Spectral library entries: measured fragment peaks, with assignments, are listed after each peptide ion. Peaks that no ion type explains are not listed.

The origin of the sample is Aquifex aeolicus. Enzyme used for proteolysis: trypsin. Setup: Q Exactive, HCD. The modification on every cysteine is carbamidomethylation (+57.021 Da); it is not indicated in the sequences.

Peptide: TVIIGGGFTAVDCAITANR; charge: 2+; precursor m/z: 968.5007
173.128 29 a2
175.119 8 y1
199.180 11 int(II-CO)
201.123 78 b2
227.176 4 int(II)
289.162 5 y2
314.207 72 b3
319.140 5 int(GGGF)
360.198 9 y3
427.292 4 b4
461.246 30 y4
574.329 7 y5
645.368 8 y6
805.397 34 y7
828.453 4 b9-H2O
920.425 41 y8
1019.496 28 y9
1090.531 29 y10
1191.574 49 y11
1338.645 20 y12
1395.674 18 y13
1452.702 33 y14
1509.708 100 y15
1622.783 23 y16
Conf.: 99%